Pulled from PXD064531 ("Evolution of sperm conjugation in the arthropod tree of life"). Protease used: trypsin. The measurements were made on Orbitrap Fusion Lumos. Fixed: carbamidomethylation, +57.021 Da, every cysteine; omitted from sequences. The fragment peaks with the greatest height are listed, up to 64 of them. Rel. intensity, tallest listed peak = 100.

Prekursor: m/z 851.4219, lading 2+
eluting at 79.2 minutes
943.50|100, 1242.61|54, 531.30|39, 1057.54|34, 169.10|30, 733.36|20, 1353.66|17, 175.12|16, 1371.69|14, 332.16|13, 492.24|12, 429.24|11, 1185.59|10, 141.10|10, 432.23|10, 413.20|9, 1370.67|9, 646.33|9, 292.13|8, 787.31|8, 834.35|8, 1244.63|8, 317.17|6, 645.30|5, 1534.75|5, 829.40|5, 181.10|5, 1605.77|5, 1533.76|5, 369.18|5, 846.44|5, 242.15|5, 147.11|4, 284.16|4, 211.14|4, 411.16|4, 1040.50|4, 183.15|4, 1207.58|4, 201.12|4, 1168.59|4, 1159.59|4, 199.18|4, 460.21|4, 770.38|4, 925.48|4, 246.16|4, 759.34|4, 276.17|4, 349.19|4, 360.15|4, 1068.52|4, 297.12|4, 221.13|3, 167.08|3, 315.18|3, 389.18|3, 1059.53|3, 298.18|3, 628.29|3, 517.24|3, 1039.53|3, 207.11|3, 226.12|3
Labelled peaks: 943.50 y8 | 1242.61 y11 | 531.30 y4 | 1057.54 y9 | 169.10 b2 | 733.36 y6 | 1353.66 y12-NH3 | 175.12 y1 | 332.16 b3 | 1185.59 y10 | 141.10 a2 | 432.23 y3 | 413.20 internal PISD | 1370.67 y12 | 646.33 y5 | 292.13 internal YQ | 645.30 b6 | 1533.76 y13 | 846.44 y7 | 211.14 internal PI | 1040.50 y9-NH3 | 183.15 internal PI-CO | 201.12 internal IS | 1168.59 y10-NH3 | 460.21 b4 | 925.48 y8-H2O | 246.16 y2 | 759.34 b7 | 298.18 internal PIS | 517.24 b5 | 1039.53 y9-H2O
Interpretation: PAYQGQNPISDVWAR
Assignment confidence: high
Alternative assignments: none
Calculated mass: 1700.8271 Da
Error: +1.3 ppm
Bonds covered: 13 of 14
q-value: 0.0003
Source protein: Probable hydroxyacid-oxoacid transhydrogenase, mitochondrial (g.42356, A0A1B6G2G3)
Location: 228-242
Precursor neutral mass: 1700.829 Da
Stretches of unproven order: P1-A2